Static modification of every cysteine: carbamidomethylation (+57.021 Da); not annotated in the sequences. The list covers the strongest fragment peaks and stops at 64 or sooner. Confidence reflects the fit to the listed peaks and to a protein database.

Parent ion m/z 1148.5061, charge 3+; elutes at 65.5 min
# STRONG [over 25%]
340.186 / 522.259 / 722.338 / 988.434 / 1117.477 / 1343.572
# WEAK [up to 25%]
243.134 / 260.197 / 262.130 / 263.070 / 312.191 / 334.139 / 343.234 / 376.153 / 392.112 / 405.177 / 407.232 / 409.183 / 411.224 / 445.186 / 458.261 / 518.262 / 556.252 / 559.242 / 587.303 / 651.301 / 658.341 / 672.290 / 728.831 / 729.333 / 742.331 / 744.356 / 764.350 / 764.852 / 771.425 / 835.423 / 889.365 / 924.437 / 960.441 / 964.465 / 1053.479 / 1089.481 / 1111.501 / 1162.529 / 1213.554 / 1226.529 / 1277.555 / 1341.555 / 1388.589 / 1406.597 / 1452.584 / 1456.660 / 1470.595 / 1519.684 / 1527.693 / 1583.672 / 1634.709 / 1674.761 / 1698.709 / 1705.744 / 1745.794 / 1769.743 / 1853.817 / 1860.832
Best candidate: HAAEFWM[+15.9949]VEPEIAFADLEDDMELAEDM[+31.9898]LK - low; or HAAEFWM[+15.9949]VEPEIAFADLEDDM[+31.9898]ELAEDMLK - low
From protein: Asparagine--tRNA ligase (asnS, A3DBI2); Precursor neutral mass: 3442.496 Da
Peak identities, assuming the first:
ion	m/z
y2	260.20
y9	1111.50
y10	1226.53
y11	1341.56
y12	1470.60
y13	1583.67
y14	1698.71
y15	1769.74
b4	409.18
b5	556.25
b6	742.33
b7	889.37
b7++	445.19
b8	988.43
b9	1117.48
b9++	559.24
b11	1343.57
b11++	672.29
b12	1456.66
b12++	728.83
b13	1527.69
b13++	764.35
b14	1674.76
b15	1745.79
b16	1860.83
y12-H2O	1452.58
b3-H2O	262.13
b8-CH4SO	924.44
b9-CH4SO	1053.48
a8	960.44
a9	1089.48
int(EI)	243.13
int(FAD)	334.14
int(PEI)	340.19
int(M[+15.9949]VE)	376.15
int(AFAD)	405.18
int(PEIA)	411.22
b12++ isotope	729.33
b13++ isotope	764.85

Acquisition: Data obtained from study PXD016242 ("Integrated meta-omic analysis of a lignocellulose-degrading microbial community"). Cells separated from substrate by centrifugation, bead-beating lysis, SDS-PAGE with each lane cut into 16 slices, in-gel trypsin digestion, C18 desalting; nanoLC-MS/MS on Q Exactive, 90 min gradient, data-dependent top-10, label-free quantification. Digestion of the proteins employed trypsin. Fragmentation by HCD; spectra measured on Q Exactive.